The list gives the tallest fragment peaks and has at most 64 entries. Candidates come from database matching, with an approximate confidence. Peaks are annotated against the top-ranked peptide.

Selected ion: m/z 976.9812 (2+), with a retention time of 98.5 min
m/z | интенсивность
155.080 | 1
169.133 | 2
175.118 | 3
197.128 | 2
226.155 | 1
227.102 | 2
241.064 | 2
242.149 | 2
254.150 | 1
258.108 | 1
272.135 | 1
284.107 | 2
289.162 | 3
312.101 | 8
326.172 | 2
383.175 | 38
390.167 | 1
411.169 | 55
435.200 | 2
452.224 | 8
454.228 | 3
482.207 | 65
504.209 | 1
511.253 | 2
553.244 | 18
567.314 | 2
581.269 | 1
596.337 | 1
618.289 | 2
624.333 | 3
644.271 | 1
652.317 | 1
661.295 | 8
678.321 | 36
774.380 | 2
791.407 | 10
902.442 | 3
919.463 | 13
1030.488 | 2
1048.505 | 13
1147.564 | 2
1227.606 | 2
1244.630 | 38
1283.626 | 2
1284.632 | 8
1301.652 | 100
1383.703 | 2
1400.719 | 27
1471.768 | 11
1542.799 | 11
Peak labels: 175.118 y(1) +R, 289.162 y(2) +N, 452.224 y(3) +Y, 581.269 y(4) +E, 678.321 y(5) +P, 791.407 y(6) +L, 919.463 y(7) +Q, 1048.505 y(8) +E, 1147.564 y(9) +V, 1244.630 y(10) +P, 1301.652 y(11) +G, 1400.719 y(12) +V, 1471.768 y(13) +A, 1542.799 y(14) +A, 241.064 b(2) +C(+39.99)P, 312.101 b(3) +A, 411.169 b(4) +V, 482.207 b(5) +A, 553.244 b(6) +A, 652.317 b(7) +V, 272.135 y(2)-NH3, 435.200 y(3)-NH3, 661.295 y(5)-NH3, 774.380 y(6)-NH3, 902.442 y(7)-NH3, 1030.488 y(8)-H2O, 1227.606 y(10)-NH3, 1283.626 y(11)-H2O, 1284.632 y(11)-NH3, 1383.703 y(12)-NH3, 284.107 a(3), 383.175 a(4), 169.133 int PV-CO, 197.128 int PV, 227.102 int PE, 242.149 int QL, 254.150 int VGP, 258.108 int EQ, 326.172 int PVE, 390.167 int PEY, 454.228 int PVEQ, 504.209 int PEYN, 567.314 int PVEQL
Match: C(+39.99)PAVAAVGPVEQLPEYNR
Match probability: 75%
Measured neutral mass: 1951.948 Da

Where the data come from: Sample details: organism: Cuerna striata; material: spermatostyles (pooled from several males); extract: SDS-PAGE gel slice, in-gel tryptic digest; fraction: gel slice 3. Proteolysis: trypsin. Instrument for these spectra: Orbitrap Fusion Lumos.